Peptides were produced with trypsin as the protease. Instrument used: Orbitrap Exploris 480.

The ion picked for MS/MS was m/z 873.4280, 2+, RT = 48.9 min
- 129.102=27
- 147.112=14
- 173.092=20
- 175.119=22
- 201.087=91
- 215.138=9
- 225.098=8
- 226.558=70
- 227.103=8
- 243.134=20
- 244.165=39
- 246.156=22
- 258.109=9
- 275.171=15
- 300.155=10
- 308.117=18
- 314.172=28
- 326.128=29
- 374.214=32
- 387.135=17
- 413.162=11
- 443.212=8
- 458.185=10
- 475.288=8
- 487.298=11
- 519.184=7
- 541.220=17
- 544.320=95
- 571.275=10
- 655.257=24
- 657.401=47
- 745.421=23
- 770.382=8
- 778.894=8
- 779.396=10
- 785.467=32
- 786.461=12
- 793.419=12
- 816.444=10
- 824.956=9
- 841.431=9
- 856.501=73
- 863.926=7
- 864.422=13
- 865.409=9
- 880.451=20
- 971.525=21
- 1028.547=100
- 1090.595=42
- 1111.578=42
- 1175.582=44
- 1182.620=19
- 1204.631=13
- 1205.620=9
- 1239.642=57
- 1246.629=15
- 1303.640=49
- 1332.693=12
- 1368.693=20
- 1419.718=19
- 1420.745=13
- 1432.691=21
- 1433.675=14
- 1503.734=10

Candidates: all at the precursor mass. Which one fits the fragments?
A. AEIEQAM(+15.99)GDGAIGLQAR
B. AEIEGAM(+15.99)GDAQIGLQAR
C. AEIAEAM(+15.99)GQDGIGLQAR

Which one? B, AEIEGAM(+15.99)GDAQIGLQAR.

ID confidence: 0.99
Ions assigned: 173.092 is a2 | 175.119 is y1 | 201.087 is b2 | 215.138 is internal-EI-CO | 243.134 is internal-EI | 246.156 is y2 | 258.109 is internal-EGA | 300.155 is internal-IEG | 314.172 is b3 | 374.214 is y3 | 443.212 is b4 | 487.298 is y4 | 544.320 is y5 | 571.275 is b6 | 657.401 is y6 | 785.467 is y7 | 841.431 is prec-CH4SO^2 | 856.501 is y8 | 864.422 is prec-H2O^2 | 971.525 is y9 | 1028.547 is y10 | 1111.578 is y11-CH4SO | 1175.582 is y11 | 1182.620 is y12-CH4SO | 1239.642 is y13-CH4SO | 1246.629 is y12 | 1303.640 is y13 | 1368.693 is y14-CH4SO | 1432.691 is y14